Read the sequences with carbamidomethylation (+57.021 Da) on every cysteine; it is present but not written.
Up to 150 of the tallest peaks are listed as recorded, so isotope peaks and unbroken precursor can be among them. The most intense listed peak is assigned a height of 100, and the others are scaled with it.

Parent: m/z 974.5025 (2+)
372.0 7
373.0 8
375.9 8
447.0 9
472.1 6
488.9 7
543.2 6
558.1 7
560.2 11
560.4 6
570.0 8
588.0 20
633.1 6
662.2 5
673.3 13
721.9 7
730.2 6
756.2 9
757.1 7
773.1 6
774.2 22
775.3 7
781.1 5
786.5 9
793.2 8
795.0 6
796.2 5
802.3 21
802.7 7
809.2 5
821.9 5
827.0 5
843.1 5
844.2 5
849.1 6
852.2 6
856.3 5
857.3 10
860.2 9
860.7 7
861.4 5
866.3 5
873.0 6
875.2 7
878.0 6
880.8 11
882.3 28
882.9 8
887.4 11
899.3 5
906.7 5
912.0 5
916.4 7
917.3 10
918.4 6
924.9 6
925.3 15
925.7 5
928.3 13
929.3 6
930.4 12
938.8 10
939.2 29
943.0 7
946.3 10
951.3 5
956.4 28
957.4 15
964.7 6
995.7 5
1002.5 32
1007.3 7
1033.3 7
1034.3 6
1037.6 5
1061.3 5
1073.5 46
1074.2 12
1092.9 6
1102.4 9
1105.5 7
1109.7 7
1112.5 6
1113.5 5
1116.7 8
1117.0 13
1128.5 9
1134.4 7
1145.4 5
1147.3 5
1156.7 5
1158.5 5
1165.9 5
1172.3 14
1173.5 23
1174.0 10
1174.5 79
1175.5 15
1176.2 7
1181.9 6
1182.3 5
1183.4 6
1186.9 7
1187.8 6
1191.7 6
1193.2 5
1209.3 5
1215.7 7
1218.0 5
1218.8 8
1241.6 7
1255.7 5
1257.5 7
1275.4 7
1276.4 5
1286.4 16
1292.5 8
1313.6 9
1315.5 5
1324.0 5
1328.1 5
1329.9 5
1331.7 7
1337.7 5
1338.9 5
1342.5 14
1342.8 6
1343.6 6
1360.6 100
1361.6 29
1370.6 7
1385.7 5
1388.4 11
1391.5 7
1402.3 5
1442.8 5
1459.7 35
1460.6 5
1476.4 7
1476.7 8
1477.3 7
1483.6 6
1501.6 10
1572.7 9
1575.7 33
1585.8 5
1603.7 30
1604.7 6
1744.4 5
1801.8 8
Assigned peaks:
y5+	447.0
y7+ +II	673.3
y8+ +L	786.5
y9+ +T	887.4
y10+ +D	1002.5
y11+ +A	1073.5
y12+ +T	1174.5
y13+ +W	1360.6
y14+ +V	1459.7
b7+	774.2
b8+ +T	875.2
b9+ +A	946.3
b10+ +D	1061.3
b12+ +TL	1275.4
b13+ +I	1388.4
b14+ +I	1501.6
b15+ +A	1572.7
b18+ +TGA	1801.8
y6-NH3+	543.2
b5-NH3+	472.1
b7-H2O+	756.2
b9-H2O+	928.3
b11-NH3+	1145.4
b12-H2O+	1257.5
b13-H2O+	1370.6
b14-H2O+	1483.6
a10+	1033.3
a11+	1134.4
y6+ or a6+	560.2
b6+ or y12++	588.0
b8-H2O+ or y17-H2O++	857.3
b7+ M+1	775.3
y12+ M+1	1175.5
b12+ M+1	1276.4
y13+ M+1	1361.6
y14+ M+1	1460.6
Assignment: TDSGQVWTADTLIIATGAK 99%
Modified residues: none
Mass error: -2.3 ppm
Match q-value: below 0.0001
Neutral mass: 1946.990 Da

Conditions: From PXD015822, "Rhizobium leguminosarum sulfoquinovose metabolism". The origin of the sample is Rhizobium cf. leguminosarum. Conditions of this sample: material: whole cell lysate; treatment: sulfoquinovose. Proteins were proteolysed with trypsin. Instrument used: LTQ Orbitrap Elite. Fragmentation used: CID. The fragment scans are low resolution (about ±0.5 m/z).